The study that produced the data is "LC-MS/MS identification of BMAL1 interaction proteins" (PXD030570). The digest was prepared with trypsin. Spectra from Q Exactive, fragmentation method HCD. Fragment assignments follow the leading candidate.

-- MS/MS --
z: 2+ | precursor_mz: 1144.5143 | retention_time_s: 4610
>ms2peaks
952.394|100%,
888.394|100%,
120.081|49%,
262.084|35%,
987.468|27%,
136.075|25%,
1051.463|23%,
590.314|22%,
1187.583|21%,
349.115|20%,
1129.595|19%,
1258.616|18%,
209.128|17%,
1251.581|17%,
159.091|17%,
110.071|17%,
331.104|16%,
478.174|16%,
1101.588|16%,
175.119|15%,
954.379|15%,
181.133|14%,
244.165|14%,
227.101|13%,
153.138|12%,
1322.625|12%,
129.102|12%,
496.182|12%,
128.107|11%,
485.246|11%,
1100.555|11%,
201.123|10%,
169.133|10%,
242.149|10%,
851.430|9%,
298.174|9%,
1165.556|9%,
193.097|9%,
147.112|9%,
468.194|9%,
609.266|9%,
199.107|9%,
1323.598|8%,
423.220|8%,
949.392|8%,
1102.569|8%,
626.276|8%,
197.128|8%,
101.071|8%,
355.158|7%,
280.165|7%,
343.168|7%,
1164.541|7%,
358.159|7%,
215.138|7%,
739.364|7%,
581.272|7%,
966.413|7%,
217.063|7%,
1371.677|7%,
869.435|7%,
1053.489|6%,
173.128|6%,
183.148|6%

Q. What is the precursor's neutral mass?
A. Applying (m/z − 1.00728) × 2 yields 2287.014 Da.

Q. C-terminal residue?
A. That is arginine (R).

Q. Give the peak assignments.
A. 175.119: y(1) | 952.394: y(8) | 1051.463: y(9) | 1164.541: y(10) | 1251.581: y(11) | 1322.625: y(12) | 262.084: b(2) | 349.115: b(3) | 496.182: b(4) | 609.266: b(5) | 966.413: b(8) | 888.394: y(8)-CH4SO | 987.468: y(9)-CH4SO | 1187.583: y(11)-CH4SO | 1258.616: y(12)-CH4SO | 331.104: b(3)-H2O | 478.174: b(4)-H2O | 949.392: b(8)-NH3 | 581.272: a(5) | 280.165: int. VPT-H2O | 298.174: int. VPT | 358.159: int. IDE | 120.081: immonium F

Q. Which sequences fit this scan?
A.
- M[+15.9949]NSFIDELASLVPTC[+57.0215]NAM[+15.9949]SR (0.90)

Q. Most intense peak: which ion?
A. The peak at m/z 952.394 is assigned to y(8), which represents the last 8 residues (PTCNAMSR), charge 1+.

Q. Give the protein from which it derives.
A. Basic helix-loop-helix ARNT-like protein 1 (BMAL1, O00327), residues 88 to 107.

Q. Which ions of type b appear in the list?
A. b2, b3, b4, b5 and b8.